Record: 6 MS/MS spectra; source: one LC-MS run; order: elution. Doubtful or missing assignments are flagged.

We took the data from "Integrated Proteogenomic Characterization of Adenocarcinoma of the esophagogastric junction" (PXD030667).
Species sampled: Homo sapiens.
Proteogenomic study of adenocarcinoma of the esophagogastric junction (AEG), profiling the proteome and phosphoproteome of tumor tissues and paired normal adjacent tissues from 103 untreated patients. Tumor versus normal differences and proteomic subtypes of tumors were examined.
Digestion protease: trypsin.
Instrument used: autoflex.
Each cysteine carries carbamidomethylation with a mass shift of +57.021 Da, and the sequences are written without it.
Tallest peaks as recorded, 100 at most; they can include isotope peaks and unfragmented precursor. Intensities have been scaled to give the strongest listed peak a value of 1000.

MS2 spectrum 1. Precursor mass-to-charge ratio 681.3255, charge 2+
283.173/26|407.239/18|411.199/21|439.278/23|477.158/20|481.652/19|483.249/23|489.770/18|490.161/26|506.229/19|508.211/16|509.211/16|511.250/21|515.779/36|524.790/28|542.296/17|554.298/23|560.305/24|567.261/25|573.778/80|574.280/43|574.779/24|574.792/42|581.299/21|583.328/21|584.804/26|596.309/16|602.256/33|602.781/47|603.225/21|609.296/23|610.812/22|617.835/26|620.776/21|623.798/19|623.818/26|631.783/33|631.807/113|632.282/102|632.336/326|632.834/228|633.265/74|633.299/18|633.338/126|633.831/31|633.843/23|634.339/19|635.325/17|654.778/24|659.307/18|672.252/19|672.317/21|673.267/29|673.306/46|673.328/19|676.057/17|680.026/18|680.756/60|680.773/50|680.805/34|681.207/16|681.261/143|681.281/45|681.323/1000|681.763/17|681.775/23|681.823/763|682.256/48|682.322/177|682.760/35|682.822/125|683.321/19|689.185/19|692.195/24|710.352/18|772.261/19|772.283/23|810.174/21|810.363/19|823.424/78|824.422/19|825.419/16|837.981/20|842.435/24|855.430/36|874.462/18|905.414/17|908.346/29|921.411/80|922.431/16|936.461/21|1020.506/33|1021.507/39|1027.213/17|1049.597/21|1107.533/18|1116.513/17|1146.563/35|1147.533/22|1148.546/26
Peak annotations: none
Top hit: unknown

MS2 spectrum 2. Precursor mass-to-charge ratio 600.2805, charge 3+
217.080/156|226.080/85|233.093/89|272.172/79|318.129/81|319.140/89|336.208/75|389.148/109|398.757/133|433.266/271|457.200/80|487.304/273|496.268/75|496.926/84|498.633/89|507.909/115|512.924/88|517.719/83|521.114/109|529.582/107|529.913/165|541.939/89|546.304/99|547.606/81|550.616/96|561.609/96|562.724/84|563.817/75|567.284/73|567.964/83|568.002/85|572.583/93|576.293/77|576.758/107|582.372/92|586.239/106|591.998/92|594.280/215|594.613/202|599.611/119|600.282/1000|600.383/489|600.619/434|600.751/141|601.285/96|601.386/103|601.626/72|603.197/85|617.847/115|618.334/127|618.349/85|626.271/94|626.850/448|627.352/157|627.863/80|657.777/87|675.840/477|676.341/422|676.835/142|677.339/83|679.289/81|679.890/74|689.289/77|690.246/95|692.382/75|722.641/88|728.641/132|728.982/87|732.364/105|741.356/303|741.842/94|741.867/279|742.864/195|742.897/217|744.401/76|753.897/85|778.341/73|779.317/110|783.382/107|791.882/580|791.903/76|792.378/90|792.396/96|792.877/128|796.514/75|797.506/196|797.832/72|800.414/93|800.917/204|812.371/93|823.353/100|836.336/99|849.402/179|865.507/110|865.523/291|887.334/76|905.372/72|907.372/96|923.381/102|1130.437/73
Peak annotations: none
Top hit: none found

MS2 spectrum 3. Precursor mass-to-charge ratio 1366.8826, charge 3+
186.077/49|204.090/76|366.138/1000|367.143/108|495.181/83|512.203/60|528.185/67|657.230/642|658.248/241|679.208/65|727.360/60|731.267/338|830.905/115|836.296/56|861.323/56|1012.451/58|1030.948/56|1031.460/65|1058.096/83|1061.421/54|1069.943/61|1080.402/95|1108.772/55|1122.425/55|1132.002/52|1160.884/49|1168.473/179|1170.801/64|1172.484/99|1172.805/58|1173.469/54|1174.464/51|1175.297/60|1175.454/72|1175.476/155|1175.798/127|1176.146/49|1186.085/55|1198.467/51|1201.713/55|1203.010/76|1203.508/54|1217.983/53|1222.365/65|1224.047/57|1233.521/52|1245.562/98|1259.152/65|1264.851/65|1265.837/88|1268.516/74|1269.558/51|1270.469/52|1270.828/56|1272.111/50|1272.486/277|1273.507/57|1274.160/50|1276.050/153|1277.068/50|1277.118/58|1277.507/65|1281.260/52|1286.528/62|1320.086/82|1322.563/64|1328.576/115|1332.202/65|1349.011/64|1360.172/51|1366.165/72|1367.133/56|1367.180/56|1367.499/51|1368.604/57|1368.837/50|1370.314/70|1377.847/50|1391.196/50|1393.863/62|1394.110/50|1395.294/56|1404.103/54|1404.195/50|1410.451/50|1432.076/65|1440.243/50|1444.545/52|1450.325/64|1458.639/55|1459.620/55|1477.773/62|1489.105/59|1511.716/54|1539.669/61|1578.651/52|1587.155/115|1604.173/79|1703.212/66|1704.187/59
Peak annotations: 1539.669 y13; 731.267 b7; 1277.507 b11; 1578.651 b14; 1173.469 b20^2; 1444.545 b25^2; 1459.620 y25-NH3^2
Top hit: CDPETGACLCLPGFVGS[Phospho]RCQDVCPAGWYGPSCQTR
Confidence in the match: 0.30
Runners-up: CDPETGACLCLPGFVGSRCQDVCPAGWY[Phospho]GPSCQTR, 0.20
Localization is not certain.

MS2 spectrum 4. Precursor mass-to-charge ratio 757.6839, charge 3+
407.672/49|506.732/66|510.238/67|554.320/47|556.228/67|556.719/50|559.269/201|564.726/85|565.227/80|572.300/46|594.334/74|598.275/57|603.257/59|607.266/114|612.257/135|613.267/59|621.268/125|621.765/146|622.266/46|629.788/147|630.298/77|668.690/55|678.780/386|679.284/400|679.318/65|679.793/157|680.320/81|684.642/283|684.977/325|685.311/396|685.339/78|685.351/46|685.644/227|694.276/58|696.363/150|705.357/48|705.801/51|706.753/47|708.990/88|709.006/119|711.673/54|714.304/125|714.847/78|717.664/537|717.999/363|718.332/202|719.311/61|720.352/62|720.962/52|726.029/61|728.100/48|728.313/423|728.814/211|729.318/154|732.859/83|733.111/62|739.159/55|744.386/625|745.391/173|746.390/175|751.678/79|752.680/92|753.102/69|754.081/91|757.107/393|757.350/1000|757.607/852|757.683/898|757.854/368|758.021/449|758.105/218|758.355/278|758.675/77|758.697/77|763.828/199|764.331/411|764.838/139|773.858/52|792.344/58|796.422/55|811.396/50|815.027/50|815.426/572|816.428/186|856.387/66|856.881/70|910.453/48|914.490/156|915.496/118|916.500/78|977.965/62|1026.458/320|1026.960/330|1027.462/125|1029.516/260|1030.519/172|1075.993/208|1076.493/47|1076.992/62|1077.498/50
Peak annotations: none
Top hit: no confident match

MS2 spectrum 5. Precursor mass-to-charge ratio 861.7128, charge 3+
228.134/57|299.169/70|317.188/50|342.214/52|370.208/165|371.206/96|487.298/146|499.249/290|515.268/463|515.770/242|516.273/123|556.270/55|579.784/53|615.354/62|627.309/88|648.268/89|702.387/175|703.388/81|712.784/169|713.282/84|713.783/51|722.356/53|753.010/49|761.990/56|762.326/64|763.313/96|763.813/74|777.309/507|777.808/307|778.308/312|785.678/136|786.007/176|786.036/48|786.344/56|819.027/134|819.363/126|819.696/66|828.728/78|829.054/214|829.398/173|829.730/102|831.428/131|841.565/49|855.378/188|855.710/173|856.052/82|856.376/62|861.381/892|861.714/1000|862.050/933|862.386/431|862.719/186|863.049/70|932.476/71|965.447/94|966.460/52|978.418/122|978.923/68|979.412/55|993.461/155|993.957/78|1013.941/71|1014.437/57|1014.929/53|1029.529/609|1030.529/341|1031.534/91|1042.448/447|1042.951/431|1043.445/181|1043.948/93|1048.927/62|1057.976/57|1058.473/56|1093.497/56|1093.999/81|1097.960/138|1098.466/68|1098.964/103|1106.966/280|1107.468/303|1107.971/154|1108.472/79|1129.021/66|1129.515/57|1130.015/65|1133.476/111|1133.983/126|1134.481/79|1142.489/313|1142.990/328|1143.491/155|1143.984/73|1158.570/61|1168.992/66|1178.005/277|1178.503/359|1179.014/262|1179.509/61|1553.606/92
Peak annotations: none
Top hit: unknown

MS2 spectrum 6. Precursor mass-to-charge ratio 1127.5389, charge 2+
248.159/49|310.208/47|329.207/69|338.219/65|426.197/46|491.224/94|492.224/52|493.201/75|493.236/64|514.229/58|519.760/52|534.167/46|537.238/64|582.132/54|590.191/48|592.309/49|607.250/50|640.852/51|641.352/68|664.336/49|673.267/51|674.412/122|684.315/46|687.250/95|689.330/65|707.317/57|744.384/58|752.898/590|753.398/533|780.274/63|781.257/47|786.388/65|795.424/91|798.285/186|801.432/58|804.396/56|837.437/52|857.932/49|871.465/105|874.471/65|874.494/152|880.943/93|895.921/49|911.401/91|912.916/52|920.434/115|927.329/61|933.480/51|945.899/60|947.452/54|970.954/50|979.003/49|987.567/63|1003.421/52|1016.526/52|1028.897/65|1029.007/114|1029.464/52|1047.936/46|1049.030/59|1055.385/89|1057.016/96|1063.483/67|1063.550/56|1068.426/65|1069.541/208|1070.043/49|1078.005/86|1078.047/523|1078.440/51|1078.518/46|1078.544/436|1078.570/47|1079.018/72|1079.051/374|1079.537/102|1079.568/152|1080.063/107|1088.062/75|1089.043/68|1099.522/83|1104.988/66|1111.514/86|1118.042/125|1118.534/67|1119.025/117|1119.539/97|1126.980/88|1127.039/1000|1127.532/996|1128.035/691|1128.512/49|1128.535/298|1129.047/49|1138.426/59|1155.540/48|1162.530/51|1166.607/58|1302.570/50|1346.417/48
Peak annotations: none
Top hit: no confident match